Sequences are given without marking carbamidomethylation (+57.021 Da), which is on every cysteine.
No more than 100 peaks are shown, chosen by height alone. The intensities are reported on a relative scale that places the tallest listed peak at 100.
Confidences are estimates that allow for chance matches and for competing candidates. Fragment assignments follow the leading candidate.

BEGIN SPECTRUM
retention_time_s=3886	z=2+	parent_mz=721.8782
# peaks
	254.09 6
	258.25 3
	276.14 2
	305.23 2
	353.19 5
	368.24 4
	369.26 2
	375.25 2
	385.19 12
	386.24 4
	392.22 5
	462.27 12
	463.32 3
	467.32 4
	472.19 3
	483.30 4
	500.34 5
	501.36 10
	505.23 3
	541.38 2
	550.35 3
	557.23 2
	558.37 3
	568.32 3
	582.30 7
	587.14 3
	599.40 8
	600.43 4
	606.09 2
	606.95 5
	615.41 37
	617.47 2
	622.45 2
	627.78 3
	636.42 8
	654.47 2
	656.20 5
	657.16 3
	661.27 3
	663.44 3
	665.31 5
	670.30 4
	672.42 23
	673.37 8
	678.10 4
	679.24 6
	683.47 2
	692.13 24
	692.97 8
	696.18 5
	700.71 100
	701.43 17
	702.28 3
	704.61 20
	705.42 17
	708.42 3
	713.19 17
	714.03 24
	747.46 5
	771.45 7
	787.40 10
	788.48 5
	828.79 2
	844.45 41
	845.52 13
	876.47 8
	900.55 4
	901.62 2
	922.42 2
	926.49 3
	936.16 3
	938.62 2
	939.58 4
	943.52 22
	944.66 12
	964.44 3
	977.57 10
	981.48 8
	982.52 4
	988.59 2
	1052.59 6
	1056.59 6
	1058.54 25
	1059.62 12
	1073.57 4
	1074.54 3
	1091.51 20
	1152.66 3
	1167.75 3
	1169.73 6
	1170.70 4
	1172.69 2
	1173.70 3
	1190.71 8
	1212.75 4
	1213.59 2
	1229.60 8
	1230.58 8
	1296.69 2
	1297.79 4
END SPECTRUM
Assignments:
* 276.14 = y2
* 375.25 = y3
* 462.27 = y4
* 672.42 = y6
* 787.40 = y7
* 844.45 = y8
* 943.52 = y9
* 1058.54 = y10
* 1229.60 = y11
* 615.41 = y11++
* 385.19 = b3
* 500.34 = b4
* 599.40 = b5
* 771.45 = b7
* 981.48 = b9
* 1167.75 = b11
* 1296.69 = b12
* 258.25 = y2-H2O
* 558.37 = y5-NH3
* 654.47 = y6-H2O
* 926.49 = y9-NH3
* 368.24 = b3-NH3
* 483.30 = b4-NH3
* 582.30 = b5-NH3
* 964.44 = b9-NH3
* 713.19 = parent-H2O++
* 386.24 = b3 M+1
* 463.32 = y4 M+1
* 600.43 = b5 M+1
* 673.37 = y6 M+1
* 788.48 = y7 M+1
* 845.52 = y8 M+1
* 944.66 = y9 M+1
* 982.52 = b9 M+1
* 1059.62 = y10 M+1
* 1230.58 = y11 M+1
Rank 1: NVK(+43.01)DVGDPISVEK [probable]
Mods: carbamylation on K3; Molecular formula: C61H103N17O23; Calculated monoisotopic mass: 1441.7413 Da; Bond coverage: 10 of 12; Protein: Iron(3+)-hydroxamate-binding protein YxeB (yxeB, P54941); Position in protein: 94-106; Organism: Bacillus subtilis; Neutral mass: 1441.742 Da; Residues whose order the peaks leave open: N1-V2, P8-I9

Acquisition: Sampled organism(s): Bacillus subtilis subsp. subtilis str. 168. Recorded for this sample: strain: 168 trp+; material: cells; extract: Lys-C digest; method: LTQ Orbitrap Elite, CID. Precursor fragmentation: CID. Fragment masses are of low resolution, good to about 0.5 m/z.